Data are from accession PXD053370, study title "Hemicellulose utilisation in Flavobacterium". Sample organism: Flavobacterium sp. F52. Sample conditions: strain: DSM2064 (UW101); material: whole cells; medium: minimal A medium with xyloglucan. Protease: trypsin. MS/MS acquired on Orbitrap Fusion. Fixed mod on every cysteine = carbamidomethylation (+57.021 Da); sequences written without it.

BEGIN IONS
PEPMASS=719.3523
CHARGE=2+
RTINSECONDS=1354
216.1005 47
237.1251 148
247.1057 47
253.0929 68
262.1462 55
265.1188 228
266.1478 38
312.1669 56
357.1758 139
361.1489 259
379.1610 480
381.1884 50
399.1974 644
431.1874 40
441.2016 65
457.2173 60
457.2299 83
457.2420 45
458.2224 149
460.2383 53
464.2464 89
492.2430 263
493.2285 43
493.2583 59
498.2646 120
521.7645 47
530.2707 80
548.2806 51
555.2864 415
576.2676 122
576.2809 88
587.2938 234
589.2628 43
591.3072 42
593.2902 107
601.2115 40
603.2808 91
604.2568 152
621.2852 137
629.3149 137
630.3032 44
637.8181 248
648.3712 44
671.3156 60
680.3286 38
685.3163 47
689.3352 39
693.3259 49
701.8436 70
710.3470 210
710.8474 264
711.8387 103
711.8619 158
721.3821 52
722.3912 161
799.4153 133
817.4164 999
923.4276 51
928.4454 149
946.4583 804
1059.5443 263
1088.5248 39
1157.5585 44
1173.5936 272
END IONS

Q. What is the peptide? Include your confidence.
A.
1) YTNLEVYGVHDK | secure

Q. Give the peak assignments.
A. a(2) = 237.1251 | b(2)-H2O = 247.1057 | int(HD) = 253.0929 | b(2) = 265.1188 | int(NLE) = 357.1758 | b(3)-H2O = 361.1489 | b(3) = 379.1610 | y(3)-H2O = 381.1884 | y(3) = 399.1974 | int(YGVH) = 457.2173 | int(TNLE) = 458.2224 | a(4) = 464.2464 | b(4) = 492.2430 | y(4) = 498.2646 | y(9)-NH3^2 = 521.7645 | y(9)^2 = 530.2707 | y(5) = 555.2864 | y(10)^2 = 587.2938 | a(5) = 593.2902 | b(5)-H2O = 603.2808 | b(5)-NH3 = 604.2568 | b(5) = 621.2852 | y(11)^2 = 637.8181 | precursor-H2O^2 = 710.3470 | precursor-H2O^2 M+1 = 710.8474 | y(7)-H2O = 799.4153 | y(7) = 817.4164 | y(8)-H2O = 928.4454 | y(8) = 946.4583 | y(9) = 1059.5443 | y(10) = 1173.5936

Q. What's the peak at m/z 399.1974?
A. Peak at m/z 399.1974, assigned y(3): the last 3 residues (HDK), charge 1+.

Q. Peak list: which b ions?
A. b2, b3, b4 and b5.

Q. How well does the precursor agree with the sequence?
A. theoretical_mz=719.3541; error=-2.5 ppm.